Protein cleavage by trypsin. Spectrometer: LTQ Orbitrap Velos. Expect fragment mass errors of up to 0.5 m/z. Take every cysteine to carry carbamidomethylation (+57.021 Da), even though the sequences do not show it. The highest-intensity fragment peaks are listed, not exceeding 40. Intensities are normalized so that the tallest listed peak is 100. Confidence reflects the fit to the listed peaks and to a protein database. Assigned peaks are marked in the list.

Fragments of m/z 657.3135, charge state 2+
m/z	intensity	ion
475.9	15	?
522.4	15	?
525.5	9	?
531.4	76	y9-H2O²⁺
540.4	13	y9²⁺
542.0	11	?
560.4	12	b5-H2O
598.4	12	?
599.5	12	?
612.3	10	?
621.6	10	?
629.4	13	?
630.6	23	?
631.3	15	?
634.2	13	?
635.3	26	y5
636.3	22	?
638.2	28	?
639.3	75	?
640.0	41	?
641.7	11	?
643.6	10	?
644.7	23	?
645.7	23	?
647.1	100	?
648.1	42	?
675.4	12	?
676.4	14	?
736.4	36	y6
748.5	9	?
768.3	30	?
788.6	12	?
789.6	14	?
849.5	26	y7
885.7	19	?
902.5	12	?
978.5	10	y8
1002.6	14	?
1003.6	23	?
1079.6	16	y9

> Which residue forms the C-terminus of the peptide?
Lysine [K].

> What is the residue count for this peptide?
The peptide has 11 residues.

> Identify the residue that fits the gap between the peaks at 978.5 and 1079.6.
Measured gap 101.1 versus residue mass 101.0: a match to threonine (T).

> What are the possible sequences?
FSTELTDEMIK 99%

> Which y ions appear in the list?
y5, y6, y7, y8 and y9.